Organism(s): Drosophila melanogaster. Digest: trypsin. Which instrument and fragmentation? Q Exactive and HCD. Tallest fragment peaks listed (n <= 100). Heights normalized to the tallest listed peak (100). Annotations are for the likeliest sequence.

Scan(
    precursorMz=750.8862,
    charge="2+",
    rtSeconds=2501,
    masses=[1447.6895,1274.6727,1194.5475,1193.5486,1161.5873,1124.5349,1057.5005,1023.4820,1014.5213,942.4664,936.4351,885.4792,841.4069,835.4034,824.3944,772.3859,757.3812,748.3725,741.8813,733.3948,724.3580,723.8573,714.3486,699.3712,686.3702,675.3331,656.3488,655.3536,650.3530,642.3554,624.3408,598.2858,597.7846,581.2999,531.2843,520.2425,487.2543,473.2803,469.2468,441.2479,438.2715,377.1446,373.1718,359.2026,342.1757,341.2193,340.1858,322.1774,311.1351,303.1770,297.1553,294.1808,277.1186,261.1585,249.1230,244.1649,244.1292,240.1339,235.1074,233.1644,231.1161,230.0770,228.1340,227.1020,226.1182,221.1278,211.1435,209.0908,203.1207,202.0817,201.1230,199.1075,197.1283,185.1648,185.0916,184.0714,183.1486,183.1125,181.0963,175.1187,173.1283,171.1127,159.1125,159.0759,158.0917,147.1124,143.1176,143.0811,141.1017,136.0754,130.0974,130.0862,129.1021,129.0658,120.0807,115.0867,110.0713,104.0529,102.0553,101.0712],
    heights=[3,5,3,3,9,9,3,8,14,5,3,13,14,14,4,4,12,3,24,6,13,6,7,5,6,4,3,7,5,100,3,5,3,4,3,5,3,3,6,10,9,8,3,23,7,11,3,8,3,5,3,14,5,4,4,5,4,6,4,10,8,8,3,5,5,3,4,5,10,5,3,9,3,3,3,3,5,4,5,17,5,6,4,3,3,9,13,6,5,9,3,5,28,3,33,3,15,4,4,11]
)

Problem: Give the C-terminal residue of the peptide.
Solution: The residue is arginine (R).

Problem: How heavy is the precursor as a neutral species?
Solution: 1499.758 Da, found by subtracting 1.00728 from the m/z and multiplying the difference by 2.

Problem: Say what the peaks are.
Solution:
y1+	175.1187
y3+	359.2026
y6+	642.3554
y7+	757.3812
y8+	885.4792
y9+	1014.5213
y10+	1161.5873
y10++	581.2999
y11+	1274.6727
y12++	686.3702
b2+	227.1020
b3+	340.1858
b4+	487.2543
y1-NH3+	158.0917
y3-NH3+	342.1757
y4-NH3+	441.2479
y6-H2O+	624.3408
b2-H2O+	209.0908
b3-H2O+	322.1774
b4-H2O+	469.2468
b5-H2O+	598.2858
b7-H2O+	841.4069
a1+	102.0553
a2+	199.1075
prec-H2O++	741.8813
internal-PL-CO	183.1486
internal-PS	185.0916
internal-VP	197.1283
internal-PL	211.1435
internal-LF-CO	233.1644
internal-KD	244.1292
internal-FE-CO	249.1230
internal-LF	261.1585
internal-FE	277.1186
internal-EKD	373.1718
internal-FEKD	520.2425
F immonium	120.0807

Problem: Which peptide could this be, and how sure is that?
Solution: EPLFEKDPSVPSR (high)

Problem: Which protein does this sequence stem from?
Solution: Cleavage and polyadenylation specificity factor subunit 5 (Cpsf5, Q0E8G6), residues 61 to 73.